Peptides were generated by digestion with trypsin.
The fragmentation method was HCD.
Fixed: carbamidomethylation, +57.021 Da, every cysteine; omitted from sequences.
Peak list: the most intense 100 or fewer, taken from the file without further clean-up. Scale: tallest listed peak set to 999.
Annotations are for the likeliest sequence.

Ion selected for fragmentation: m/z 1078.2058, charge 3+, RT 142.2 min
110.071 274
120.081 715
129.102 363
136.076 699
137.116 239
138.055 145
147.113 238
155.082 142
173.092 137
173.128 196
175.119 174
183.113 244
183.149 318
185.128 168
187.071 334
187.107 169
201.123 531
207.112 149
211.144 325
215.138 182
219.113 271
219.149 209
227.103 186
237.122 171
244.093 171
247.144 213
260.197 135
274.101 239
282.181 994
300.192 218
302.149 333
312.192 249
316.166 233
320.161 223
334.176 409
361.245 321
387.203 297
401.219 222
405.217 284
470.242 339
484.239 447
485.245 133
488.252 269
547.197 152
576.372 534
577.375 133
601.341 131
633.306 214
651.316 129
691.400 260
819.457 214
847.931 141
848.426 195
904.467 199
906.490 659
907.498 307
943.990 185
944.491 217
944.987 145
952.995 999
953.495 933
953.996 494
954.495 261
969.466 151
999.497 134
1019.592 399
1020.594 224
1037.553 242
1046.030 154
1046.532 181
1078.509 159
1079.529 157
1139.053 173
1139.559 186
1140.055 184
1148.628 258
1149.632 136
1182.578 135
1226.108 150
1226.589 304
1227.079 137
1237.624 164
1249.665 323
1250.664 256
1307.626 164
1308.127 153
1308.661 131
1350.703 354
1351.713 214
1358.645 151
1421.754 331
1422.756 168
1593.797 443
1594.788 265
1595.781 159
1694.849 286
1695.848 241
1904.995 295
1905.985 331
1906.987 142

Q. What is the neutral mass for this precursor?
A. A neutral mass of 3231.596 Da follows from (m/z − 1.00728) × 3.

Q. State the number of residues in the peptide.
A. 31 residues.

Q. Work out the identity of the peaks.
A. 120.08 -> F immonium, 129.10 -> y1-H2O, 136.08 -> Y immonium, 147.11 -> y1, 155.08 -> AT-H2O internal, 173.09 -> AT internal, 173.13 -> a2, 183.11 -> b2-H2O, 183.15 -> PL-CO internal, 187.07 -> GE internal, 187.11 -> SV internal, 201.12 -> b2, 211.14 -> PL internal, 215.14 -> LT internal, 219.11 -> FA internal, 219.15 -> VF-CO internal, 227.10 -> EP internal, 244.09 -> QD internal, 247.14 -> VF internal, 260.20 -> y2, 282.18 -> b3-H2O, 300.19 -> b3, 302.15 -> FAT-H2O internal, 312.19 -> PLT internal, 316.17 -> SVF-H2O internal, 320.16 -> FAT internal, 334.18 -> SVF internal, 361.25 -> y3, 405.22 -> SVFA internal, 484.24 -> PLTGD internal, 485.25 -> PLTGD internal isotope, 576.37 -> y5, 577.38 -> y5 isotope, 601.34 -> b6-H2O, 691.40 -> y6, 819.46 -> y7, 847.93 -> y16++, 848.43 -> y16++ isotope, 904.47 -> y17++, 906.49 -> y8, 907.50 -> y8 isotope, 943.99 -> y18-H2O++, 944.49 -> y18-H2O++ isotope, 944.99 -> y18-H2O++ 2nd isotope, 953.00 -> y18++, 953.50 -> y18++ isotope, 954.00 -> y18++ 2nd isotope, 954.50 -> y18++ 3rd isotope, 1046.03 -> y20++, 1046.53 -> y20++ isotope, 1139.05 -> y22++, 1139.56 -> y22++ isotope, 1140.06 -> y22++ 2nd isotope, 1148.63 -> y10, 1149.63 -> y10 isotope, 1182.58 -> y23++, 1249.67 -> y11, 1250.66 -> y11 isotope, 1307.63 -> y25++, 1308.13 -> y25++ isotope, 1350.70 -> y12, 1351.71 -> y12 isotope, 1421.75 -> y13, 1422.76 -> y13 isotope, 1593.80 -> y15, 1594.79 -> y15 isotope, 1595.78 -> y15 2nd isotope, 1694.85 -> y16, 1695.85 -> y16 isotope, 1905.00 -> y18, 1905.99 -> y18 isotope, 1906.99 -> y18 2nd isotope

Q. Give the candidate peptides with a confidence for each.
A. ISVFATYSSGEGEPLTGDATTELSQDSKTLK 99%

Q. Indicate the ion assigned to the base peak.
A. The signal at m/z 952.995 is annotated y18++: the last 18 residues (PLTGDATTELSQDSKTLK), charge 2+.

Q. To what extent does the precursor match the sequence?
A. The calculated value is m/z 1078.1963, and the resulting error is +8.8 ppm.

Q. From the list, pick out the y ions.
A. y1, y2, y3, y5, y6, y7, y8, y10, y11, y12, y13, y15, y16, y17, y18, y20, y22, y23 and y25.

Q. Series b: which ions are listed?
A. b2 and b3.